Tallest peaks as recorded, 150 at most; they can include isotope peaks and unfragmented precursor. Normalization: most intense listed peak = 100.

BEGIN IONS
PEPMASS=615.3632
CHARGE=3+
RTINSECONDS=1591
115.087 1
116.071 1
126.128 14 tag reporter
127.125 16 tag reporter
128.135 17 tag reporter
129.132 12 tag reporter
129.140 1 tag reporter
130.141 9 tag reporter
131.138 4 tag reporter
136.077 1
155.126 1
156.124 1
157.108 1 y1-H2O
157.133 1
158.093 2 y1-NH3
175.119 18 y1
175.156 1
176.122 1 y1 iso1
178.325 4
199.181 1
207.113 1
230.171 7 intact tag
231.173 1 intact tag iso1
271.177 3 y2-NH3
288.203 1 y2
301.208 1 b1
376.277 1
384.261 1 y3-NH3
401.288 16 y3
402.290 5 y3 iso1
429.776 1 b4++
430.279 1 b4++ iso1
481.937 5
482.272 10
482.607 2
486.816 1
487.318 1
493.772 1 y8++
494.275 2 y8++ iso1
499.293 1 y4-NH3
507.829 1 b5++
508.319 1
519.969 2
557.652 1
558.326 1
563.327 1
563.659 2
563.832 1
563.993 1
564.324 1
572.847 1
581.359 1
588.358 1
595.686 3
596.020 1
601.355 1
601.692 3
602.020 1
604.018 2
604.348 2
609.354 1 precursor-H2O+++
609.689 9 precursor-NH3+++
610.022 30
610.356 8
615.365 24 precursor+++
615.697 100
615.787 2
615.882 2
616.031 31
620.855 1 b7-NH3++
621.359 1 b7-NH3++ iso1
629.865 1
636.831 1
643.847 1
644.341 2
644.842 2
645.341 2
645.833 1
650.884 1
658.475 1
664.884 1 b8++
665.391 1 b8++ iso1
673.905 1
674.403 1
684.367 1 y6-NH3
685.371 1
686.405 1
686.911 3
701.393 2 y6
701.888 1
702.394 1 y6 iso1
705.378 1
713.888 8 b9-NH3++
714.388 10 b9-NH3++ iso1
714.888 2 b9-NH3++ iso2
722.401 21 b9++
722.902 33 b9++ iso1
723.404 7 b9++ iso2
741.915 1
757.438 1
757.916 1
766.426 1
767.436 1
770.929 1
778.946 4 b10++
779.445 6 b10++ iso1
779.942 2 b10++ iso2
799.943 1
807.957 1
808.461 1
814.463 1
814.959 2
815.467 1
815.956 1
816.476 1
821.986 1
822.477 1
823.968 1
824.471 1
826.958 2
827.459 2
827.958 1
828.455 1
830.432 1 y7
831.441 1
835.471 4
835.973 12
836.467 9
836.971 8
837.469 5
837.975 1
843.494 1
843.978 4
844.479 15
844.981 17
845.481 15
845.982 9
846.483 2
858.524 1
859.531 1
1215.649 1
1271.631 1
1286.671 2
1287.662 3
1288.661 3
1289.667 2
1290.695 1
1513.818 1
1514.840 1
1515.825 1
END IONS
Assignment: [TMT6plex]-AK[TMT6plex]AERENADIIR [99%]
Mods: a TMT 6/10/11-plex tag on the N-terminus and a TMT 6/10/11-plex tag on K2
Elemental formula: C73[13C]8H140N22[15N]2O24
Theoretical neutral mass: 1843.0681 Da
Precursor error: -0.2 ppm
Share of listed intensity explained: 40%
Backbone bonds with an ion: 8 of 11
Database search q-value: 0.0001
Observed mass: 1843.068 Da
Order taken from the database: K2-E4, N7-A8

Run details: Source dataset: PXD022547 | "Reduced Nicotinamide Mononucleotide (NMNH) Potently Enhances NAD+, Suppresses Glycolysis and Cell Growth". Organism of origin: Homo sapiens. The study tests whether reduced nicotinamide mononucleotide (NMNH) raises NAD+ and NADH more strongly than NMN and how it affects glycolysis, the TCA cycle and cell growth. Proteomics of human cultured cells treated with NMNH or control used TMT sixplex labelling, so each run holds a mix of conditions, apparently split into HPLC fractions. The sample: material: cultured cells. Proteins were cut into peptides with trypsin. Note that the data were acquired on Orbitrap Fusion Lumos with HCD fragmentation.